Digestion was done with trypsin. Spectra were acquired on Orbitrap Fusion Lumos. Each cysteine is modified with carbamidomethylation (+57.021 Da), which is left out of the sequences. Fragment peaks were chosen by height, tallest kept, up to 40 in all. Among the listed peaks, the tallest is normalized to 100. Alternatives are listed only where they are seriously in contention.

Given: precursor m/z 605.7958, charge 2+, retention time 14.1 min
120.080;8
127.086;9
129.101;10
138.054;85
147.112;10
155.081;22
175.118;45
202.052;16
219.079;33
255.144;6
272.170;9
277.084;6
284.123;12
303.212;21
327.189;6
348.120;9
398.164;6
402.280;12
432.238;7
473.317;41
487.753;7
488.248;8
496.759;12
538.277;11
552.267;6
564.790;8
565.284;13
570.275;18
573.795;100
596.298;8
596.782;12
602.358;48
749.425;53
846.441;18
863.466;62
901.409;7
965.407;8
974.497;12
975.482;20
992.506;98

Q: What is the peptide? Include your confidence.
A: {"AM(ox)ENFEAVKR": 0.99}

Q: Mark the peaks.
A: 120.08 [imm. F]; 155.08 [b2-CH4SO]; 175.12 [y1]; 219.08 [b2]; 277.08 [int(M(ox)E)]; 284.12 [b3-CH4SO]; 303.21 [y2]; 348.12 [b3]; 398.16 [b4-CH4SO]; 402.28 [y3]; 432.24 [y7^2+]; 473.32 [y4]; 487.75 [y8-H2O^2+]; 488.25 [y8-NH3^2+]; 496.76 [y8^2+]; 538.28 [y9-CH4SO^2+]; 570.28 [y9^2+]; 573.80 [parent-CH4SO^2+]; 602.36 [y5]; 749.43 [y6]; 846.44 [y7-NH3]; 863.47 [y7]; 974.50 [y8-H2O]; 975.48 [y8-NH3]; 992.51 [y8]

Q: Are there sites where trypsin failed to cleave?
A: 1 left uncut: after K9.